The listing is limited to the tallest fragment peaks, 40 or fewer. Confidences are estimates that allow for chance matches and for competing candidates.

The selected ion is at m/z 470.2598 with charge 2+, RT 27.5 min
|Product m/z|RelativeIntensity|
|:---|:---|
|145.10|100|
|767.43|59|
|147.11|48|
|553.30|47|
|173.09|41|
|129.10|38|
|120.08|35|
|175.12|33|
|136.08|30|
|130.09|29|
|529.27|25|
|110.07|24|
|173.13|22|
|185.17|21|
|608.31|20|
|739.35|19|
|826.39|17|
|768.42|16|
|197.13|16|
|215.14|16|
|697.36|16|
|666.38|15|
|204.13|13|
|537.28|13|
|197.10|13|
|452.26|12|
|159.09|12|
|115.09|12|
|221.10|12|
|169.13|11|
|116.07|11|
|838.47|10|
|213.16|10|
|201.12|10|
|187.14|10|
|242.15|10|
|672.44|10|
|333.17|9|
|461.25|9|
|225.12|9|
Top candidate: TATITGTFK
ID confidence: almost certain, 99%
Precursor error: -2.4 ppm
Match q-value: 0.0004
Measured neutral mass: 938.505 Da
Annotated peaks:
| m/z | ion |
|---|---|
| 120.08 | imm(F) |
| 129.10 | y1-H2O |
| 130.09 | y1-NH3 |
| 145.10 | a2 |
| 147.11 | y1 |
| 173.09 | b2 |
| 187.14 | internal TI-CO |
| 197.13 | internal TI-H2O |
| 215.14 | internal TI |
| 452.26 | y4 |
| 461.25 | prec-H2O^2+ |
| 553.30 | y5 |
| 666.38 | y6 |
| 767.43 | y7 |
| 838.47 | y8 |

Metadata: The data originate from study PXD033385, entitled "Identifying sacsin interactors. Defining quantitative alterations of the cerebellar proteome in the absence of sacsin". Species listed for the study: Homo sapiens and Mus musculus. Experimental condition: strain: C57BL/6; material: cerebellum; genotype: wild type; extract: whole tissue lysate (8 M urea); method: Orbitrap Exploris 480. Digestion of the proteins employed trypsin. For these spectra the fragmentation method was HCD.